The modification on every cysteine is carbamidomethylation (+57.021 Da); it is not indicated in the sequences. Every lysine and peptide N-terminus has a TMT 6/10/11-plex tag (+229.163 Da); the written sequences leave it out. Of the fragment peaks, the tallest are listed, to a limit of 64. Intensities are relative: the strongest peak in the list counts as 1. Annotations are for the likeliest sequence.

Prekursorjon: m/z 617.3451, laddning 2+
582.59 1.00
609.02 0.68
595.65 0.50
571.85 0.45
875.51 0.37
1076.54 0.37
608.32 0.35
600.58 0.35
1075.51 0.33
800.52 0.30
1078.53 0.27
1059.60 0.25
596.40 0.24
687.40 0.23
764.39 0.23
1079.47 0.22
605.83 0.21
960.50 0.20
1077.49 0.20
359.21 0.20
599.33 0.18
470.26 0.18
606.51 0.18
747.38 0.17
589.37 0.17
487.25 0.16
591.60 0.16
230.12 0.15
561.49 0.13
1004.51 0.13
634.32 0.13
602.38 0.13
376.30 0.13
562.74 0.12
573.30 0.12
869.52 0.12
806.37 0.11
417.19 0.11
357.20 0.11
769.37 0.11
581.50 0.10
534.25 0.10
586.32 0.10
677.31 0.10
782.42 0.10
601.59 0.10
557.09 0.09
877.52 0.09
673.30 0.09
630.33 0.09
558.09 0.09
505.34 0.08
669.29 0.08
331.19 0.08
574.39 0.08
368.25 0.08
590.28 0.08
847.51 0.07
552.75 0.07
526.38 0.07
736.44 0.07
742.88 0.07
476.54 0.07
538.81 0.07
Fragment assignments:
634.32 y5
747.38 y6
875.51 y7
359.21 b1
487.25 b2
687.40 b4
800.52 b5
960.50 b6
1059.60 b7
417.19 y3-NH3
470.26 b2-NH3
782.42 b5-H2O
331.19 a1
608.32 precursor-H2O^2
Ranked matches:
1. EQLSICVR (prob. 99%)
Mods: only the fixed ones
Chemical formula: C49[13C]4H93N14[15N]O16S
Calculated monoisotopic mass: 1232.6750 Da
Precursor error: +0.5 ppm
Backbone bonds with an ion: 7 of 7
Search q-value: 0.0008
From protein: Zinc finger MYM-type protein 1 (ZMYM1, Q5SVZ6)
Protein positions: 657-664
Stretches of unproven order: none

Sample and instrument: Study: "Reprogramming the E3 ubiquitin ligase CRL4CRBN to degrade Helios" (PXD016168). Sample: Homo sapiens. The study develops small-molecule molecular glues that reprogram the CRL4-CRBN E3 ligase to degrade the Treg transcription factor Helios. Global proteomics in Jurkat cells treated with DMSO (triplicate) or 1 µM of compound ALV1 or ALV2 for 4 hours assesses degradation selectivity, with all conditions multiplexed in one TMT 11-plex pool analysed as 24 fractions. Protease: trypsin. Data were collected with CID fragmentation on Orbitrap Fusion Lumos. Low-resolution MS/MS; allow 0.5 m/z on fragment masses.